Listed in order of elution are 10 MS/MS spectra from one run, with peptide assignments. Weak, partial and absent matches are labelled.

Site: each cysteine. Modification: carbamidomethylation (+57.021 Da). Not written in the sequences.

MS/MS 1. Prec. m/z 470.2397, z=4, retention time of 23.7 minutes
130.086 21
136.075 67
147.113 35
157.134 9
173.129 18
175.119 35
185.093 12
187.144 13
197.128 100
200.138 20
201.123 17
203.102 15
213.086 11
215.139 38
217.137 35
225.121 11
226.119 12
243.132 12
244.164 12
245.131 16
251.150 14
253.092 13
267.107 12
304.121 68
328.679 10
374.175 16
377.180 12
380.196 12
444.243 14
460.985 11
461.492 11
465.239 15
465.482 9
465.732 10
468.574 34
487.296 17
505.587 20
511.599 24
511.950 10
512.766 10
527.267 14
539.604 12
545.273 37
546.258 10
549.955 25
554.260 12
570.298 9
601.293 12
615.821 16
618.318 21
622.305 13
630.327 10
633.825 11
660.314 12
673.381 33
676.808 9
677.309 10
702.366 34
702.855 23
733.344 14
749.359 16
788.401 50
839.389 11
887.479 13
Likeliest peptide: EITEHEIHVDWSRPK selected as M+2
ID confidence: 0.99
Marked peaks: y1 147.113, y2 244.164, y4 487.296, y5 673.381, y6 788.401, y7 887.479, y7++ 444.243, y8++ 512.766, y10++ 633.825, y11++ 702.366, y11+++ 468.574, y12+++ 511.599, y13+++ 545.273, b2 243.132, y1-NH3 130.086, y5-NH3++ 328.679, b2-H2O 225.121, a2 215.139, precursor-H2O++++ 465.239, precursor-NH3++++ 465.482, WSRP internal 527.267, precursor-NH3++++ M+1 465.732

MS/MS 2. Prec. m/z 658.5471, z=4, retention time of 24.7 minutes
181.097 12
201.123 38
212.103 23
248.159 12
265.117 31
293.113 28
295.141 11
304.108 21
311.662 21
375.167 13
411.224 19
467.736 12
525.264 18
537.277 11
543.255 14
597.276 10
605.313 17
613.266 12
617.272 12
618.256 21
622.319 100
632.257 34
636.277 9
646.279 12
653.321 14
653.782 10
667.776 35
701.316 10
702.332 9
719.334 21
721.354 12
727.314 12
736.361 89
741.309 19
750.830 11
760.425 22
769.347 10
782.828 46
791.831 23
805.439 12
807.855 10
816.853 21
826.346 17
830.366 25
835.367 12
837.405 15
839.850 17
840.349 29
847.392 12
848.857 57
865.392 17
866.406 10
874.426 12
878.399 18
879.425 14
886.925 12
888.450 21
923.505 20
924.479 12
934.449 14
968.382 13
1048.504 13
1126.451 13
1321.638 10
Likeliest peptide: YELHM[+15.9949]YDTGHAFTNPTNPNYTK selected as M+1
ID confidence: 0.99
Marked peaks: y2 248.159, y3 411.224, y4 525.264, y5 622.319, y5++ 311.662, y6 736.361, y7 837.405, y8++ 467.736, y9 1048.504, b2 293.113, b4 543.255, b7 968.382, b9 1126.451, b10++ 632.257, b11++ 667.776, b12++ 741.309, b13++ 791.831, b14++ 848.857, y6-NH3 719.334, b13-H2O++ 782.828, b14-H2O++ 839.850, b14-NH3++ 840.349, a2 265.117, NP internal 212.103, PNY internal 375.167

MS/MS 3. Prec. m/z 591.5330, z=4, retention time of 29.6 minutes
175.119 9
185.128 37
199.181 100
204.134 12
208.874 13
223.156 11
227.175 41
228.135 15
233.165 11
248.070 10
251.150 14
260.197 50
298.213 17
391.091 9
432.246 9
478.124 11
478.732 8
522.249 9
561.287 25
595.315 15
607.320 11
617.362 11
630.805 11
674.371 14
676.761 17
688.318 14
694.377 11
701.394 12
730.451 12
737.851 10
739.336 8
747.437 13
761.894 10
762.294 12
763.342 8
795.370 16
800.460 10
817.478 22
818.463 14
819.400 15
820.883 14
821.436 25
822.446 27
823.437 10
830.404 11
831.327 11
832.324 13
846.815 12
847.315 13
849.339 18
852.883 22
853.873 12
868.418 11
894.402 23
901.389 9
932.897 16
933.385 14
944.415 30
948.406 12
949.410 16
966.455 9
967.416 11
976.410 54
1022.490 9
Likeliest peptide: LIALSCDDVDTHKGWM[+15.9949]EDIK selected as M+1
ID confidence: 0.98
Marked peaks: y2 260.197, y7 894.402, y8 1022.490, y10++ 630.805, y11++ 688.318, y12++ 737.851, y13++ 795.370, y14++ 852.883, y15++ 932.897, y16++ 976.410, b2 227.175, b3 298.213, b19+++ 739.336, y7-CH4SO 830.404, y14-CH4SO++ 820.883, y16-CH4SO++ 944.415, y16-H2O++ 967.416, a2 199.181, CDD internal 391.091, SCDD internal 478.124

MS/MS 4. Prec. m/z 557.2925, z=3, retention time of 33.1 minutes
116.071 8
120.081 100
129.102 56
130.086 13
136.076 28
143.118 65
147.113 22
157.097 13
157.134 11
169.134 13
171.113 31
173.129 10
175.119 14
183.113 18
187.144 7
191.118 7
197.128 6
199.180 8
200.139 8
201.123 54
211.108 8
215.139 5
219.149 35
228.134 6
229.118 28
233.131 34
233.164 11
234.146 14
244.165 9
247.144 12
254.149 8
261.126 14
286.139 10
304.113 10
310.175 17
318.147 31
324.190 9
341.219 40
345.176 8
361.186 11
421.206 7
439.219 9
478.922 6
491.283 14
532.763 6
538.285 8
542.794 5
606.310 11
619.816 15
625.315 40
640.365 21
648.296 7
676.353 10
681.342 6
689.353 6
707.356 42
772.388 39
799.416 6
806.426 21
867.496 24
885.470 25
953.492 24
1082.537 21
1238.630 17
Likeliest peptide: GLM[+15.9949]IGVEFVTDKESK selected as M+1
ID confidence: 0.99
Marked peaks: y1 147.113, y2 234.146, y4 491.283, y5 606.310, y6 707.356, y7 806.426, y8 953.492, y9 1082.537, y11 1238.630, y11++ 619.816, y12++ 676.353, b2 171.113, b3 318.147, y1-H2O 129.102, y1-NH3 130.086, y3-H2O 345.176, y6-H2O 689.353, y9-H2O++ 532.763, b3-CH4SO 254.149, a2 143.118, GVE internal 286.139, immonium F 120.081

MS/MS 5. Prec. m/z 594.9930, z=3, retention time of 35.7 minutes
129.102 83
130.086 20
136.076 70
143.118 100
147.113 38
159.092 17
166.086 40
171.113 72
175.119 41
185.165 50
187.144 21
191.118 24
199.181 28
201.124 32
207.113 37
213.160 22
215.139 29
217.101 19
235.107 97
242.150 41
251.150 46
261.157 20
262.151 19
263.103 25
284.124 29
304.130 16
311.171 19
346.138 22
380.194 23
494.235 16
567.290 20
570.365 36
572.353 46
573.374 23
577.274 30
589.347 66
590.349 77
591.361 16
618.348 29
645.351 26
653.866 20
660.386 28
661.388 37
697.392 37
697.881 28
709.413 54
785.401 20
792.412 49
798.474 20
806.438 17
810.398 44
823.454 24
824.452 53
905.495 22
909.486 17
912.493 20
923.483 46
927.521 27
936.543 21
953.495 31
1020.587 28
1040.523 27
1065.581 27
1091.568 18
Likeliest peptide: AVAFSAGLENLHGVAGIR selected as M+1
ID confidence: 0.99
Marked peaks: y1 175.119, y6 572.353, y7 709.413, y9 936.543, y10 1065.581, y12++ 618.348, y13++ 653.866, y16++ 806.438, b2 171.113, b3 242.150, y13-NH3++ 645.351, a2 143.118, ENLH internal 494.235

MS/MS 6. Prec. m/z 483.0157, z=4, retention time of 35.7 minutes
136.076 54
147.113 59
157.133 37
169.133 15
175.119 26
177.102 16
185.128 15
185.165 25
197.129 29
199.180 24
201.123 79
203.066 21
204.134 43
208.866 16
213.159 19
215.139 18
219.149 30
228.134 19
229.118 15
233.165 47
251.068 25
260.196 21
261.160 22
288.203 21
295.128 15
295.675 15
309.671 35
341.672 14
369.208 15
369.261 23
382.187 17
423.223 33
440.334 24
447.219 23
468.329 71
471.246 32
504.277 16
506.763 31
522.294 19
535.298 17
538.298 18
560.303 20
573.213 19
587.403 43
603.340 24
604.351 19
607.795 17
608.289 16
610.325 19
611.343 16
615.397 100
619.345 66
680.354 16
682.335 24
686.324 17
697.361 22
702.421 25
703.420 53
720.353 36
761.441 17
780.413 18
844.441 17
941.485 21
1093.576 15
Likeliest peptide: RLVVFVSDAPFHIAGDGK selected as M+1
ID confidence: 0.99
Marked peaks: y1 147.113, y2 204.134, y5 447.219, y6 560.303, y7 697.361, y9 941.485, y9++ 471.246, y10++ 506.763, y12++ 607.795, b3 369.261, b4 468.329, b5 615.397, a4 440.334, a5 587.403, PFH internal 382.187

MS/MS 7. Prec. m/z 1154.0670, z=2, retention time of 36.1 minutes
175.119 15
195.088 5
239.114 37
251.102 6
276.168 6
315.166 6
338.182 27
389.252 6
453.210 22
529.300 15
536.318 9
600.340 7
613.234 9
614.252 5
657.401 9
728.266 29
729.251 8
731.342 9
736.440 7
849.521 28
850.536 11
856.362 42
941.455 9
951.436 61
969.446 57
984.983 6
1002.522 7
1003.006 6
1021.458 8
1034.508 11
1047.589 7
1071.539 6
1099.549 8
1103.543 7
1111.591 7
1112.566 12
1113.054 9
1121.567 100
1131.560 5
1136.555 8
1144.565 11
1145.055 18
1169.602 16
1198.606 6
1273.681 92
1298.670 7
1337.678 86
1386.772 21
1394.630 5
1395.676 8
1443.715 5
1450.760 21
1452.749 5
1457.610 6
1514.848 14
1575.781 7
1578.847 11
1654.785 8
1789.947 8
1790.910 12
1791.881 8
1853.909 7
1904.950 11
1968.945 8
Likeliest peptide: THVDCDKLPEM[+15.9949]DLSLFITR selected as M+1
ID confidence: 0.99
Marked peaks: y1 175.119, y2 276.168, y3 389.252, y4 536.318, y6 736.440, y7 849.521, y9 1111.591, y11 1337.678, y12 1450.760, y13 1578.847, y15 1853.909, y16 1968.945, y16++ 984.983, y17++ 1034.508, b2 239.114, b3 338.182, b4 453.210, b5 613.234, b6 728.266, b7 856.362, b8 969.446, b12 1457.610, y9-CH4SO 1047.589, y11-CH4SO 1273.681, y12-CH4SO 1386.772, y16-CH4SO 1904.950, b8-H2O 951.436, a8 941.455, precursor-CH4SO++ 1121.567, precursor-H2O++ 1144.565, precursor-NH3++ 1145.055

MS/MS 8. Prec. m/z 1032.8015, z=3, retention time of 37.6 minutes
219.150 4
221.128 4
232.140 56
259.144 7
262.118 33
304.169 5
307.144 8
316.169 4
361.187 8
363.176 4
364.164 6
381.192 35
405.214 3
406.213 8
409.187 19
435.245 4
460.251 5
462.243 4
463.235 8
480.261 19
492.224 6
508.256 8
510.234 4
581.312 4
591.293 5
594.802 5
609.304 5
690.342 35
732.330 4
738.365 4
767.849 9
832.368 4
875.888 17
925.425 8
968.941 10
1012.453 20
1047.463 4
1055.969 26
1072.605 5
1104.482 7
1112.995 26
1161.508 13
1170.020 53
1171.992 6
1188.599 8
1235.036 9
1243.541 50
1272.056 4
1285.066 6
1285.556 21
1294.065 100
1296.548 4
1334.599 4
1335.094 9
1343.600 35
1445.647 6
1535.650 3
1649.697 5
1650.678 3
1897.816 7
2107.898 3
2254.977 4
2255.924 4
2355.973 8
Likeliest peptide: GFGFVTFNNSSSVSEACDRLNDTELDGR selected as M+2
ID confidence: 0.99
Marked peaks: y2 232.140, y4 460.251, y6 690.342, y10 1188.599, y10++ 594.802, y12++ 732.330, y13++ 767.849, y14++ 832.368, y15++ 875.888, y16++ 925.425, y17++ 968.941, y18++ 1012.453, y19++ 1055.969, y20++ 1112.995, y21++ 1170.020, y22++ 1243.541, y23++ 1294.065, y24++ 1343.600, y26++ 1445.647, b3 262.118, b4 409.187, b5 508.256, b6 609.304, y19-NH3++ 1047.463, y20-NH3++ 1104.482, y21-NH3++ 1161.508, y22-NH3++ 1235.036, y23-H2O++ 1285.066, y23-NH3++ 1285.556, y24-H2O++ 1334.599, y24-NH3++ 1335.094, b6-H2O 591.293, b7-H2O 738.365, a4 381.192, a5 480.261, a6 581.312, GFVT internal 405.214

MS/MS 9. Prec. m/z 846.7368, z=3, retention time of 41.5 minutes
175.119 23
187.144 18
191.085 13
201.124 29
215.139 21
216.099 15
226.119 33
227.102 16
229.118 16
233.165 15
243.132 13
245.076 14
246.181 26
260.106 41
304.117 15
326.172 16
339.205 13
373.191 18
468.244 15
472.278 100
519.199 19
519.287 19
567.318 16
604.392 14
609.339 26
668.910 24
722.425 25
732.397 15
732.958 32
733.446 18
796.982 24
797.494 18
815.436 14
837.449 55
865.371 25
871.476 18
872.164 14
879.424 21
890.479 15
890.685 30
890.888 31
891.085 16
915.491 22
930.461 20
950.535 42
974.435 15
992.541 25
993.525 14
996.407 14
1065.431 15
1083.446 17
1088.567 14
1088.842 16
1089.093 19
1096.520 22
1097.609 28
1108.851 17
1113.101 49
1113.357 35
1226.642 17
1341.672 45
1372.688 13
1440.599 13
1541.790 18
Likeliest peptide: SMKPYEEMSIDEFLDLHPEVK selected as M+1
ID confidence: 0.99
Marked peaks: y2 246.181, y4 472.278, y5 609.339, y6 722.425, y7 837.449, y8 950.535, y9 1097.609, y10 1226.642, y11 1341.672, y13 1541.790, b7 865.371, b8 996.407, b9 1083.446, b12 1440.599, b9-H2O 1065.431, a2 191.085, PEV internal 326.172

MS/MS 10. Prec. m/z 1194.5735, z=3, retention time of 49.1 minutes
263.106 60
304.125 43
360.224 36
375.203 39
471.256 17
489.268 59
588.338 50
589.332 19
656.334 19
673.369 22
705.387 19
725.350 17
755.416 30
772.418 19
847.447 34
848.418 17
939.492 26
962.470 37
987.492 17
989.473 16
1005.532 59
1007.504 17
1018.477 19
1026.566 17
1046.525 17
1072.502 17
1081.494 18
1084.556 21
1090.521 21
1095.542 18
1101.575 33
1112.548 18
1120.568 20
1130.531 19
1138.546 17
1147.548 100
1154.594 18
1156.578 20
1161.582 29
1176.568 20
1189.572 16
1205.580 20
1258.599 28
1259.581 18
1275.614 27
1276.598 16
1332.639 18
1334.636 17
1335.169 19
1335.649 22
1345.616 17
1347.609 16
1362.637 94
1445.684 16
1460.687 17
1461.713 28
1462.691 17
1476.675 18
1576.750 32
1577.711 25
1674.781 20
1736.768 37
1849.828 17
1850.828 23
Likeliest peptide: LNFLNAVQNSPLAN[+0.9840]YALCDVSQGQDCVVENVK selected as M+1
ID confidence: 0.60
Next best: LNFLNAVQNSPLANYALCDVSQGQDCVVENVK selected as M+2 (0.25); LNFLNAVQN[+0.9840]SPLANYALCDVSQGQDCVVENVK selected as M+1 (0.05)
The extra dalton could be deamidation or an isotope peak.
Marked peaks (best match): y3 360.224, y4 489.268, y5 588.338, y7 847.447, y8 962.470, y9 1090.521, y10 1147.548, y11 1275.614, y12 1362.637, y13 1461.713, y14 1576.750, y15 1736.768, y16 1849.828, b3 375.203, b6 673.369, b10 1101.575, y9-H2O 1072.502, y10-NH3 1130.531, y11-NH3 1258.599, y12-NH3 1345.616, y26-H2O++ 1445.684, b4-NH3 471.256, b6-NH3 656.334, b7-NH3 755.416, b10-NH3 1084.556, y16 M+1 1850.828

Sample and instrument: The origin of the sample is Pocillopora acuta. The sample: material: whole larvae (pool of 10); time: stage 4 settler. Digest: trypsin. Spectra were recorded on Q Exactive HF using HCD fragmentation.